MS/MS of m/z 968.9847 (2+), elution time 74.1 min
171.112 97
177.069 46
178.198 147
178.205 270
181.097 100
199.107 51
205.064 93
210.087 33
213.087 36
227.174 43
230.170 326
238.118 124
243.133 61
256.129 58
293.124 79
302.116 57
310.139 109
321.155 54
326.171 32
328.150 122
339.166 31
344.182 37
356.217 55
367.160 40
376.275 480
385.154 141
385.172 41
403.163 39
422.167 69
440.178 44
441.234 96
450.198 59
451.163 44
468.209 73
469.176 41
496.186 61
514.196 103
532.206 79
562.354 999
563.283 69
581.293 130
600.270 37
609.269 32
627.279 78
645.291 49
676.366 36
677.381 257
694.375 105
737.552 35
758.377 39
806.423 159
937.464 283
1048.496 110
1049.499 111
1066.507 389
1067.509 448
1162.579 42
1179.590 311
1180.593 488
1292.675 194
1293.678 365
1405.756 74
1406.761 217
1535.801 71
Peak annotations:
m/z 171.112: internal PT-CO
m/z 177.069: a2
m/z 181.097: internal PT-H2O
m/z 199.107: internal PT
m/z 205.064: b2
m/z 227.174: internal LL
m/z 230.170: intact tag
m/z 238.118: b3-CH4SO
m/z 243.133: internal EL
m/z 256.129: internal GPT
m/z 302.116: b3
m/z 310.139: internal PTE-H2O
m/z 326.171: internal TEL-H2O
m/z 328.150: internal PTE
m/z 339.166: b4-CH4SO
m/z 344.182: internal TEL
m/z 356.217: internal ELL
m/z 376.275: y1
m/z 385.154: b4-H2O
m/z 385.172: internal GPTE
m/z 403.163: b4
m/z 441.234: internal PTEL
m/z 468.209: b5-CH4SO
m/z 514.196: b5-H2O
m/z 532.206: b5
m/z 562.354: y2
m/z 581.293: y7-H2O++
m/z 627.279: b6-H2O
m/z 645.291: b6
m/z 677.381: y3
m/z 694.375: y9-H2O++
m/z 758.377: b7
m/z 806.423: y4
m/z 937.464: y5
m/z 1048.496: y6-H2O
m/z 1049.499: y6-H2O isotope
m/z 1066.507: y6
m/z 1067.509: y6 isotope
m/z 1179.590: y7
m/z 1292.675: y8
m/z 1405.756: y9
Candidates, best first:
1. M[+15.9949]GPTELLIEMEDWK[+229.1629] - 0.98
Mods: oxidation on M1 and a TMT 6/10/11-plex tag on K14; Molecular formula: C83[13C]4H138N17[15N]O27S2; Calculated mass: 1935.9525 Da; Precursor mass error: +1.2 ppm; Intensity explained: 72%; Backbone bonds with an ion: 12 of 13; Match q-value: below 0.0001; Source protein: Fibrinogen beta chain (Fgb, Q8K0E8); Measured neutral mass: 1935.955 Da

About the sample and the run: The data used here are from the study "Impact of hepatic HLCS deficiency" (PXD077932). organism=Mus musculus. Protease: trypsin. Measured on Orbitrap Fusion Lumos (HCD).